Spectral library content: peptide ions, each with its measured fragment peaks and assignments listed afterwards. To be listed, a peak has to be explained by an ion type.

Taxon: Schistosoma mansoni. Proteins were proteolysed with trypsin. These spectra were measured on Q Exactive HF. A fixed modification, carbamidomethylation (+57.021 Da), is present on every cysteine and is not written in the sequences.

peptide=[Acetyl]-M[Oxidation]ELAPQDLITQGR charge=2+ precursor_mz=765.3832
190.053 23 b1
197.128 2 int IT-H2O
215.139 4 int IT
243.134 3 int EL
255.098 2 b2-CH4SO
319.095 36 b2
341.145 6 int PQD
404.186 7 a3
432.179 16 b3
454.229 3 int PQDL
461.247 8 y4
503.215 3 b4
687.412 10 y6
802.444 5 y7
930.493 2 y8
1027.550 100 y9
1098.582 19 y10
1211.669 2 y11
Chance of being right: 0.99

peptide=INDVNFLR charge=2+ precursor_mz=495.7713
72.081 6 imm(V)
86.097 100 imm(L/I)
88.039 3 imm(D)
120.081 7 imm(F)
158.092 3 y1-NH3
175.119 13 y1
211.107 4 b2-NH3
228.133 4 b2
230.077 3 int ND
262.118 3 int NF
271.177 2 y2-NH3
288.203 4 y2
329.146 3 int NDV
343.161 4 b3
435.272 4 y3
532.288 4 y4-NH3
549.313 26 y4
648.381 25 y5
763.407 35 y6
860.428 5 y7-NH3
877.452 34 y7
Chance of being right: 0.99

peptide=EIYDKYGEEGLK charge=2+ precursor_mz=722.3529
102.055 4 a1
129.102 65 y1-H2O
130.086 24 y1-NH3
136.075 54 imm(Y)
147.113 27 y1
215.139 98 a2
225.123 6 b2-H2O
243.134 25 b2
260.197 5 y2
279.097 8 int YD
317.218 19 y3
428.251 7 y4-H2O
446.260 14 y4
570.257 7 int YDKY
601.293 6 y10 2+
632.323 64 y6
713.352 9 precursor-H2O 2+
777.374 10 y7-H2O
794.371 18 b6-H2O
795.385 100 y7
923.484 44 y8
1038.510 51 y9
1201.570 81 y10
Chance of being right: 0.99